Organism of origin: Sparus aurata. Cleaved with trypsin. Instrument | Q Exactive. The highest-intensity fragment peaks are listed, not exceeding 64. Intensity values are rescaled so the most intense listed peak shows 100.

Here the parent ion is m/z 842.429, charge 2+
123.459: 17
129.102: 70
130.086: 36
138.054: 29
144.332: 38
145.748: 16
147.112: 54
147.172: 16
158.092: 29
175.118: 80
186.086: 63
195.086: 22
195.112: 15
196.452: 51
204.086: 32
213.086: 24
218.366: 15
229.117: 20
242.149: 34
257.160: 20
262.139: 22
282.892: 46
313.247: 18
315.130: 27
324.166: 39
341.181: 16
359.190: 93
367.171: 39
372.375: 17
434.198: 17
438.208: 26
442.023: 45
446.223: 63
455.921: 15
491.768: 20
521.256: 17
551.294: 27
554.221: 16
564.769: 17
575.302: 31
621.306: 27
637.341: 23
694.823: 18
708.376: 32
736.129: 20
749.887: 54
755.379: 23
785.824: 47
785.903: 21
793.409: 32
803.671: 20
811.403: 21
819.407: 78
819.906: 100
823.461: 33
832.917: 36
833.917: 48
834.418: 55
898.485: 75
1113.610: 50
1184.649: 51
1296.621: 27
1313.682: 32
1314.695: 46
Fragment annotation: 147.112 y1; 262.139 y2; 359.190 y3; 446.223 y4; 898.485 y8; 1113.610 y10; 1184.649 y11; 1313.682 y12; 749.887 y14(2+); 186.086 b2; 129.102 y1-18; 130.086 y1-17; 341.181 y3-18; 554.221 b6-17; 158.092 a2; 833.917 precursor-17(2+); 315.130 GQE internal; 834.418 precursor-17(2+) 13C; 1314.695 y12 13C
Ranked matches:
1. NAGQEASKPELLSPDK, probability 99%
Theoretical neutral mass: 1682.8475 Da
Cleavages seen: 9 of 15
Source protein: Iron-sulfur cluster assembly factor IBA57, mitochondrial (IBA57, A0A671Y8U0)
Protein's organism: Sparus aurata
Measured neutral mass: 1682.843 Da